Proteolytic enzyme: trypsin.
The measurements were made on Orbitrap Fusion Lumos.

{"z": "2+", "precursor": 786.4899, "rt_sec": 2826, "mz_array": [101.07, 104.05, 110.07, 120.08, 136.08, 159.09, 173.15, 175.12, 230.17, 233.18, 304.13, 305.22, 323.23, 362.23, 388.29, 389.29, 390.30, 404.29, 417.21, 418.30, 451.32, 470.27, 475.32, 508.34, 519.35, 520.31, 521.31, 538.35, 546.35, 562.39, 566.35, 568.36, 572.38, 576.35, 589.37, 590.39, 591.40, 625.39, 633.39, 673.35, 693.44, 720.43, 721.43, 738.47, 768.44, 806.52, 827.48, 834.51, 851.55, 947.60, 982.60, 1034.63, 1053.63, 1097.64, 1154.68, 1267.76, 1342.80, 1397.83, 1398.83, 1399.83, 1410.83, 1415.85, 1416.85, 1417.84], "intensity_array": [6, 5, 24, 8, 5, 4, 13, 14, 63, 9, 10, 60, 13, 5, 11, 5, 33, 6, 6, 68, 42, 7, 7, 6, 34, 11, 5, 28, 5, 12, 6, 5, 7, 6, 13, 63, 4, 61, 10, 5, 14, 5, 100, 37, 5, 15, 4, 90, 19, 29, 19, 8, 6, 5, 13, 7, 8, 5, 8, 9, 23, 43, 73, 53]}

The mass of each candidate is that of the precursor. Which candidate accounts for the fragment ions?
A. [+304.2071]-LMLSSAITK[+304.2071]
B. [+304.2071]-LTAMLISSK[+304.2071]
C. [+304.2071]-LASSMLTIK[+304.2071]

Choice B, [+304.2071]-LTAMLISSK[+304.2071]. Matching b and y ions: 3 for A, 15 for B and 3 for C.

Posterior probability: 99%
Interpreted peaks:
104.05  imm. M
304.13  int. TAM
305.22  whole tag
390.30  a1
418.30  b1
451.32  y1
519.35  b2
538.35  y2
562.39  a3
572.38  b3-18
590.39  b3
625.39  y3
693.44  a4
721.43  b4
738.47  y4
806.52  a5
834.51  b5
851.55  y5
947.60  b6
982.60  y6
1034.63  b7
1053.63  y7
1154.68  y8